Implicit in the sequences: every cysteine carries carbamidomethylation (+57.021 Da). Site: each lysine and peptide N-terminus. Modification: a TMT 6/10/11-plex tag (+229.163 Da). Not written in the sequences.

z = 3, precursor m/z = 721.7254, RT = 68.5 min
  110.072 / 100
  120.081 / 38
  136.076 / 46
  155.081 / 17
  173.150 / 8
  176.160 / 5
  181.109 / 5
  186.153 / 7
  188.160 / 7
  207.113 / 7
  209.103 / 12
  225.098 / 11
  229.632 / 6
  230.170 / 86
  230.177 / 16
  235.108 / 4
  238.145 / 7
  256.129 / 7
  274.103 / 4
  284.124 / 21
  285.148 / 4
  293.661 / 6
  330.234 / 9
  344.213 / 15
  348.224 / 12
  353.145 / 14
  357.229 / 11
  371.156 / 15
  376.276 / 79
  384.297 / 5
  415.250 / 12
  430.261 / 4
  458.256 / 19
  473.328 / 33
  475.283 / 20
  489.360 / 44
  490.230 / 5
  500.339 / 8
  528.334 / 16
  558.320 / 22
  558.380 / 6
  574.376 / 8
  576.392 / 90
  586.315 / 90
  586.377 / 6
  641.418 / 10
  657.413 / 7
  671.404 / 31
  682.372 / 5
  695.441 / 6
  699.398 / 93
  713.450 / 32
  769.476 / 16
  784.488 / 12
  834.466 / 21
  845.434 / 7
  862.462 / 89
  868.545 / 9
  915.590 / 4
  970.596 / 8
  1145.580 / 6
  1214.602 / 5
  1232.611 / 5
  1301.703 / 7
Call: NNQLYPGESFAHSIK (confidence 0.99)
Elemental formula: C92[13C]8H153N23[15N]2O28
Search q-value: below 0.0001
Taxon: Homo sapiens
Precursor neutral mass: 2162.154 Da
Residues the ladder does not order: P6-E8
Fragment ions:
376.28: y1 +K
489.36: y2 +I
576.39: y3 +S
713.45: y4 +H
357.23: y4++
784.49: y5 +A
1301.70: y10
344.21: b1 +N
458.26: b2 +N
586.32: b3 +Q
699.40: b4 +L
862.46: b5 +Y
1145.58: b8 +PGE
1232.61: b9 +S
558.38: y3-H2O
695.44: y4-H2O
348.22: y4-H2O++
682.37: b4-NH3
845.43: b5-NH3
1214.60: b9-H2O
430.26: a2
558.32: a3
671.40: a4
834.47: a5
155.08: PG internal
181.11: AH-CO internal
207.11: SF-CO internal
209.10: AH internal
225.10: HS internal
235.11: SF internal
274.10: GES internal
284.12: PGE internal
371.16: PGES internal
110.07: H immonium
120.08: F immonium
136.08: Y immonium
230.17: cleaved tag
Probably mixed in: QGLLQVTPK (2+), giving b2 415.25, y2 473.33, b3 528.33, y3 574.38, b4 641.42, b5 769.48, b6 868.55

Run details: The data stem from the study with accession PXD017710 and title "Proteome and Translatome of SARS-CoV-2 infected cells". The sample material stems from Homo sapiens. The sample: run type: fraction series; material: cells; fraction: 7. Digestion of the proteins employed trypsin. MS/MS on Q Exactive HF, fragmentation by HCD.